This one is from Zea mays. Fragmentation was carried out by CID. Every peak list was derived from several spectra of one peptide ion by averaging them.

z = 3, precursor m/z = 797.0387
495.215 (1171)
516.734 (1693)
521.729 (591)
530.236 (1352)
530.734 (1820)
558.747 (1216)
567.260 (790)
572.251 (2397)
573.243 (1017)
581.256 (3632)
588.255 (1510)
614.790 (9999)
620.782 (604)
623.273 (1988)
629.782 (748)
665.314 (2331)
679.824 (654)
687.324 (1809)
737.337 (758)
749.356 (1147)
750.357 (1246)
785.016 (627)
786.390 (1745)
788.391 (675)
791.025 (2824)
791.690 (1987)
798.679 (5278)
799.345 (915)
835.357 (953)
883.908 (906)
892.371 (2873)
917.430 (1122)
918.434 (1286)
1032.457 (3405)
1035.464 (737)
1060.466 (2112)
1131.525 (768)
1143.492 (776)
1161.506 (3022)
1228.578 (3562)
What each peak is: {"b_4": 495.215, "y_8(2+)": 516.734, "b_10-H2O(2+)": 521.729, "b_10(2+)": 530.734, "b_11-H2O(2+)": 572.251, "b_11(2+)": 581.256, "y_4": 588.255, "y_10(2+)": 614.790, "b_12-H2O(2+)": 620.782, "b_5": 623.273, "b_12(2+)": 629.782, "y_11(2+)": 665.314, "y_5": 687.324, "y_13(2+)": 749.356, "y_6": 786.390, "precursor-H2O(3+)": 791.025, "b_7": 835.357, "y_16(2+)": 883.908, "b_8": 892.371, "y_7": 917.430, "y_7 13C": 918.434, "y_8": 1032.457, "b_10": 1060.466, "y_9": 1131.525, "b_11-H2O": 1143.492, "b_11": 1161.506, "y_10": 1228.578}
What it could be:
  LN(deam)EHQPN(deam)GPATPVDMVVDYYK 85%
  LNEHQ(deam)PN(deam)GPATPVDMVVDYYK 10%
PTMs: deamidation on N2 and deamidation on N7; Intensity explained: 77%; Bonds covered: 12 of 20; Protein: Polyamine oxidase 1 (MPAO1, O64411); Location: 174-194; Protein's organism: Zea mays; Order taken from the database: L1-H4, P6-N7, P9-A10, D18-K21